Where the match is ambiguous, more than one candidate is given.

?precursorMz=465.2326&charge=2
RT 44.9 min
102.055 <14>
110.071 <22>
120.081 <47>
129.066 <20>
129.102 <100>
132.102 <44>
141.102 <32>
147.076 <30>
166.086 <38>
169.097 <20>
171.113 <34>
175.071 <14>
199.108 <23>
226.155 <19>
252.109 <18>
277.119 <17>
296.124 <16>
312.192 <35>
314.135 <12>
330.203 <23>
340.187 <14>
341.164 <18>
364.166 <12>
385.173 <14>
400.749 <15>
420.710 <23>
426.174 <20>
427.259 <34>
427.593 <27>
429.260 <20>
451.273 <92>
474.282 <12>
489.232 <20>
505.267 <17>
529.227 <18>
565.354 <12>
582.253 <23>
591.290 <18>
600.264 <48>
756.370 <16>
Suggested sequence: APSESQPTL
Certainty: very likely, 95%
Elemental formula: C39H64N10O16
Calculated mass: 928.4502 Da
Matched intensity: 28%
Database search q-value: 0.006
Protein: Trinucleotide repeat-containing gene 18 protein (TNRC18, O15417)
Residues: 1283-1291
Organism: Homo sapiens
Observed mass: 928.451 Da
Ions assigned:
ion	m/z
imm. E	102.06
y1	132.10
a2	141.10
b2	169.10
int. PSE-18	296.12
y3-18	312.19
int. PSE	314.14
y3	330.20
b4	385.17
int. PSESQ	529.23
b6-18	582.25
b6	600.26

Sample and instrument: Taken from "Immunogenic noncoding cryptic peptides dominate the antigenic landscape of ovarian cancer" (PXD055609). This sample is of Homo sapiens origin. The study asks whether HLA class I presents immunogenic cryptic peptides from noncoding genomic regions in ovarian cancer. HLA-I immunopeptidomics combined with RNA sequencing was applied to five metastatic ovarian tumors, and prioritized cryptic peptides were tested for stimulation of autologous CD8+ T cells. Sample details: clinical group: metastatic ovarian cancer; extract: HLA class I immunopeptidome. The spectra come from peptides that were not subjected to protease digestion. Mass spectrometer: Orbitrap Eclipse. Fragmentation method: HCD.